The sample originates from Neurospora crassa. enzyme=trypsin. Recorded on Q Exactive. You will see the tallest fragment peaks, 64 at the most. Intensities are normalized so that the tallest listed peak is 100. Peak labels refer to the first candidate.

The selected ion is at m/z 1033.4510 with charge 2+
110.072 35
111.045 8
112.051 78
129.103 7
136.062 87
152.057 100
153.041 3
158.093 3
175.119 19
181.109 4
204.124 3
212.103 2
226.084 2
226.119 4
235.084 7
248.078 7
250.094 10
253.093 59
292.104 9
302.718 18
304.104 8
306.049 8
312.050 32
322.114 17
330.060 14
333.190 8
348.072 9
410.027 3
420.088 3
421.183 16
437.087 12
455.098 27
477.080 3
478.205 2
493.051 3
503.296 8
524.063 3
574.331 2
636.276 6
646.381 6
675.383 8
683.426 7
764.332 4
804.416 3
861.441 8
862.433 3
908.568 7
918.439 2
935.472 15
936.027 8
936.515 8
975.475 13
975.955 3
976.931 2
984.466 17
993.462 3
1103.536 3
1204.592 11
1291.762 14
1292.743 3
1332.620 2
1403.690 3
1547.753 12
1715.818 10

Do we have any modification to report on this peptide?
Yes, the peptide has phosphorylation on S3.

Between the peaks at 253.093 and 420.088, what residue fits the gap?
The step is 166.995; serine (S) with phosphorylation has residue mass 166.998 and matches it.

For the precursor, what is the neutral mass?
Computed: 2064.887 Da. Method: (m/z − 1.00728) × 2.

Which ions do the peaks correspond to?
H immonium at 110.072; y1-17 at 158.093; y1 at 175.119; b2-18 at 235.084; b2 at 253.093; b3-98 at 322.114; y3 at 333.190; b3 at 420.088; b4-98 at 421.183; b5-98 at 478.205; y5 at 503.296; y6 at 574.331; b7-98 at 636.276; y7 at 675.383; b8-98 at 764.332; y8 at 804.416; y9 at 861.441; y10 at 975.475; prec-98^2 at 984.466; y11 at 1103.536; y12 at 1204.592; y14 at 1403.690; y16 at 1547.753; y18-98 at 1715.818

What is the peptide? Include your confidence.
HDS[Phospho]VGSAQTQNGETAGLSAR (95%)

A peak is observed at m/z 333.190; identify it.
m/z 333.190 is labelled y3, which refers to the last 3 residues (SAR), charge 1+.

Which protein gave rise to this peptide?
TATA-binding protein-associated factor mot1 (crf8-1, U9W3M5), residues 198 to 217.

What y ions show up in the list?
y1, y3, y5, y6, y7, y8, y9, y10, y11, y12, y14 and y16.

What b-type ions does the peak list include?
b2 and b3.